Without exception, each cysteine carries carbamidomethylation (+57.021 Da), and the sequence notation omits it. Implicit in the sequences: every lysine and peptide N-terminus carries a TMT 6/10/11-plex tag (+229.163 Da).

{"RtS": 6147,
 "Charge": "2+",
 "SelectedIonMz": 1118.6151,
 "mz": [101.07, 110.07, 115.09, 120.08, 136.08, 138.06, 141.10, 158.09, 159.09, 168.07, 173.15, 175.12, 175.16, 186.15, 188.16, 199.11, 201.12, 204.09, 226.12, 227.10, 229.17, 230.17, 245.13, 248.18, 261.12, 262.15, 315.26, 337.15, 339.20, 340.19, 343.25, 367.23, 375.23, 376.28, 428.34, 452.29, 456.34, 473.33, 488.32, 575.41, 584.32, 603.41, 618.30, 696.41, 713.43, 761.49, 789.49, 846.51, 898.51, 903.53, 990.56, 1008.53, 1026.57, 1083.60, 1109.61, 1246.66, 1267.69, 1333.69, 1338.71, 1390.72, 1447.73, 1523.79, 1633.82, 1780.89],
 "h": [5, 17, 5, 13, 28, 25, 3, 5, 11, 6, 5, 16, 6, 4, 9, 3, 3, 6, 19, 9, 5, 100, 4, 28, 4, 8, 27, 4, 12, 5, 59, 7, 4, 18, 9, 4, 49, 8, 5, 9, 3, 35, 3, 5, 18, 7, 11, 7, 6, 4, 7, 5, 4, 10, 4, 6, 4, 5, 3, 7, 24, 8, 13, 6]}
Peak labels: 101.07 (immonium Q), 120.08 (immonium F), 136.08 (immonium Y), 158.09 (y1-NH3+), 159.09 (immonium W), 175.12 (y1+), 201.12 (int(IS)), 226.12 (int(QP)), 230.17 (intact tag), 245.13 (y2-NH3+), 262.15 (y2+), 315.26 (a1+), 339.20 (int(PQL)), 343.25 (b1+), 375.23 (y3+), 428.34 (a2+), 452.29 (int(PQLI)), 456.34 (b2+), 488.32 (y4+), 575.41 (a3+), 603.41 (b3+), 696.41 (y6-NH3+), 713.43 (y6+), 761.49 (a4+), 789.49 (b4+), 846.51 (b5+), 898.51 (y8+), 903.53 (b6+), 990.56 (b7+), 1026.57 (y10+), 1083.60 (y11+), 1109.61 (prec-H2O++), 1246.66 (y12+), 1333.69 (y13+), 1338.71 (b11+), 1390.72 (y14+), 1447.73 (y15+), 1523.79 (b13+), 1633.82 (y16+), 1780.89 (y17+)
Likeliest peptide: LLFWGGSYGGAGQPQLISR
Certainty: 99%
Modified residues: only the fixed ones
Theoretical neutral mass: 2235.2003 Da
Explained intensity: 75%
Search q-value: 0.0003
Protein match: Vitronectin (VTN, Q3ZBS7)
Location: 315-333
Organism: Bos taurus
Order taken from the database: G10-A11, G12-Q13, P14-Q15

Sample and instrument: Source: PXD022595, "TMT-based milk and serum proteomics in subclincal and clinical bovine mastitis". Sample from Bos taurus. Sample details: material: serum. Digestion of the proteins employed trypsin. Run on Q Exactive.